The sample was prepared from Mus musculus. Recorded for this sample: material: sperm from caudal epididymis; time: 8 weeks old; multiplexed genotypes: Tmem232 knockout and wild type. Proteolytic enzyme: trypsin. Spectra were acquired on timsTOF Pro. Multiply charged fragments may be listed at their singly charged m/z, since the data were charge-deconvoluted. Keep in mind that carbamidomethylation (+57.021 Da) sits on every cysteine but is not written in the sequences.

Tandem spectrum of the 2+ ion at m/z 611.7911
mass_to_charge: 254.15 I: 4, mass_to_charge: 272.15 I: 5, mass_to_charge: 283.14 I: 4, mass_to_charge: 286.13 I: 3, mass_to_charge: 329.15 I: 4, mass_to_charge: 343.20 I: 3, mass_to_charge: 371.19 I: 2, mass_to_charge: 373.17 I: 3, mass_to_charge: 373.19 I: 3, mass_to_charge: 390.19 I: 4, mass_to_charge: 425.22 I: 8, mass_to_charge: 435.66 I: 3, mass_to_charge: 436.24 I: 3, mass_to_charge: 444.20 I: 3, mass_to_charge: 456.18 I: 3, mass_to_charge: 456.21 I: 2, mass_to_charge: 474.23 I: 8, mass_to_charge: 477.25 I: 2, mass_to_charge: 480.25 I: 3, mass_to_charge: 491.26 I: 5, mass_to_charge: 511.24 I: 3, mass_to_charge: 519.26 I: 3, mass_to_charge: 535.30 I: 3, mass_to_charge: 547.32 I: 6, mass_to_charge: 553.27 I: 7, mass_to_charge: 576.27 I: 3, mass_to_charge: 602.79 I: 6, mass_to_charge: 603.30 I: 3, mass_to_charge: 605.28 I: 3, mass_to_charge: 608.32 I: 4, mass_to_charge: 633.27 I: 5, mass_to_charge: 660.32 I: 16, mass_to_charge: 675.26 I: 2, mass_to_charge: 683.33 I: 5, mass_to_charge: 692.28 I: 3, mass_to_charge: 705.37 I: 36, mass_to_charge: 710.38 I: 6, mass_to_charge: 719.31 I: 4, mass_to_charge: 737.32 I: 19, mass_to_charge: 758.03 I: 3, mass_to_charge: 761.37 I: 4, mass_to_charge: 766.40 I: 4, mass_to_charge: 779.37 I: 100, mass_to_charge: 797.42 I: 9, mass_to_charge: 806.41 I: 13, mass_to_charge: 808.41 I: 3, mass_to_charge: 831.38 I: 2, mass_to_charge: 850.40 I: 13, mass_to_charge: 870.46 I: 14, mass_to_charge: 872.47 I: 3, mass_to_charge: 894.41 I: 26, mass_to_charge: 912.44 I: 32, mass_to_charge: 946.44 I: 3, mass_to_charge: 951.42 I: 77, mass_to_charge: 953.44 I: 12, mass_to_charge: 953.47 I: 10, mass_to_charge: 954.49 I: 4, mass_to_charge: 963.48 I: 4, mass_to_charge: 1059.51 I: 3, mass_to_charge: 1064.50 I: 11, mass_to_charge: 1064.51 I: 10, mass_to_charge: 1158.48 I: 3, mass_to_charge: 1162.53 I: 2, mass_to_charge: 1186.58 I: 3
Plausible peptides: {"ASIGDPEGAFMK": 0.99}
Modifications: none; Molecular formula: C53H83N13O18S; Mass error: -1.9 ppm; Explained intensity: 45%; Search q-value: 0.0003; Protein: Leucine rich repeat containing 37A (Lrrc37a, B1AWG4); Residues: 2587-2598; Organism: Mus musculus; Neutral mass: 1221.568 Da
What each peak is: y7+ at 779.37, y9+ at 951.42, y8+ at 894.41, y10+ at 1064.51, y3+ at 425.22, y5+ at 553.27, parent-H2O++ at 602.79, internal PEGAFM at 633.27, b3-H2O+ at 254.15, y7++ at 390.19, y7-H2O+ at 761.37, internal SIGD at 373.17, y11++ at 576.27, b5+ at 444.20